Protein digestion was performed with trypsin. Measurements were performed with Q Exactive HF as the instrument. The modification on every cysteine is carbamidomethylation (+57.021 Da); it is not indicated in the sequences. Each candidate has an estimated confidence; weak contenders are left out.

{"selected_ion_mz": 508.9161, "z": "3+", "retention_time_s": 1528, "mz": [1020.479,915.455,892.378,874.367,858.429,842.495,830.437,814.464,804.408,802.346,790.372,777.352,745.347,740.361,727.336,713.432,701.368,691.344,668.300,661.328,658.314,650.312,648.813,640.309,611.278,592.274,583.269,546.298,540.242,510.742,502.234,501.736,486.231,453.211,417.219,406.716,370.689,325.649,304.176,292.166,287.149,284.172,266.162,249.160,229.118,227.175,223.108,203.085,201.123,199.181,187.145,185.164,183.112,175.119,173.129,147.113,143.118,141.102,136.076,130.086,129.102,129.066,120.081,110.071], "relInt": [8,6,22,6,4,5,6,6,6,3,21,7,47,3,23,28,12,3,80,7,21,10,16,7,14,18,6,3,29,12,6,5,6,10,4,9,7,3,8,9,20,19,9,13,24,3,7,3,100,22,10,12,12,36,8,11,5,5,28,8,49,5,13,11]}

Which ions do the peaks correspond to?
147.11 = y(1) +K | 284.17 = y(2) +H | 486.23 = y(4) +SD | 777.35 = y(6) +YQ | 892.38 = y(7) +D | 1020.48 = y(8) +K | 510.74 = y(8)++ | 592.27 = y(9)++ +Y | 648.81 = y(10)++ +L | 229.12 = b(2) +DL | 129.10 = y(1)-H2O | 130.09 = y(1)-NH3 | 266.16 = y(2)-H2O | 874.37 = y(7)-H2O | 501.74 = y(8)-H2O++ | 583.27 = y(9)-H2O++ | 201.12 = a(2) | 110.07 = immonium H | 136.08 = immonium Y

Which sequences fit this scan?
  DLLYKDYQSDHK - high

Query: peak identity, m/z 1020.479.
The ion y(8) accounts for m/z 1020.479: the last 8 residues (KDYQSDHK), charge 1+.